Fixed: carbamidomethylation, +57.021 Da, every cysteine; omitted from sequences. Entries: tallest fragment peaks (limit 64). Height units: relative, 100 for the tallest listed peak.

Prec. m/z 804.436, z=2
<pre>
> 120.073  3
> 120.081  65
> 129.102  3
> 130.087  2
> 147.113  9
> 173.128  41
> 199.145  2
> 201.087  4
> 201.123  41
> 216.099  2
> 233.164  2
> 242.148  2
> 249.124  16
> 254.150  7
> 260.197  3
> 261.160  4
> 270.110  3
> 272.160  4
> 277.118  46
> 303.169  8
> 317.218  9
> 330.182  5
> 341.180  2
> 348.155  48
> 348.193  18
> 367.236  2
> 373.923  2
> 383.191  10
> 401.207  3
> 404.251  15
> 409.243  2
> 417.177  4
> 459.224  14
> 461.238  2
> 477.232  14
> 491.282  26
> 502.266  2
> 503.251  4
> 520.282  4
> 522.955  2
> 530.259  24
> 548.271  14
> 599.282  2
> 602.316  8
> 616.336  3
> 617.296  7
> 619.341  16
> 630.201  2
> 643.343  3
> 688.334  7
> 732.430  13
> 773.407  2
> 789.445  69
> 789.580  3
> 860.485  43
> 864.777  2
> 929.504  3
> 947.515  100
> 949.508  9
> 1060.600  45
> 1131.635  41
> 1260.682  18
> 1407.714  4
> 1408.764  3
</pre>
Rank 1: SLFEALSAGLQSSGLK (secure)
Mods: none | Formula: C71H118N18O24 | Calculated monoisotopic mass: 1606.8566 Da | Explained intensity: 90% | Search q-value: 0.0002 | Order not shown by the fragments: S1-L2
Annotation:
m/z 120.08: F immonium
m/z 129.10: y1-H2O
m/z 130.09: y1-NH3
m/z 147.11: y1
m/z 173.13: a2
m/z 201.09: internal EA
m/z 201.12: b2
m/z 216.10: internal QS
m/z 233.16: internal LF-CO
m/z 242.15: internal LQ
m/z 249.12: internal FE-CO
m/z 254.15: internal ALS-H2O
m/z 260.20: y2
m/z 261.16: internal LF
m/z 272.16: internal ALS
m/z 277.12: internal FE
m/z 317.22: y3
m/z 330.18: b3-H2O
m/z 348.16: internal FEA
m/z 348.19: b3
m/z 401.21: internal EALS
m/z 404.25: y4
m/z 459.22: b4-H2O
m/z 461.24: internal LFEA
m/z 477.23: b4
m/z 491.28: y5
m/z 520.28: a5
m/z 530.26: b5-H2O
m/z 548.27: b5
m/z 602.32: y6-NH3
m/z 619.34: y6
m/z 643.34: b6-H2O
m/z 732.43: y7
m/z 789.45: y8
m/z 860.49: y9
m/z 929.50: y10-H2O
m/z 947.52: y10
m/z 1060.60: y11
m/z 1131.64: y12
m/z 1260.68: y13

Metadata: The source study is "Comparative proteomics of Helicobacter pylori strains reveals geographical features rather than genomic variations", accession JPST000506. Sample details: organism: Helicobacter pylori. The peptides come from proteins digested with trypsin.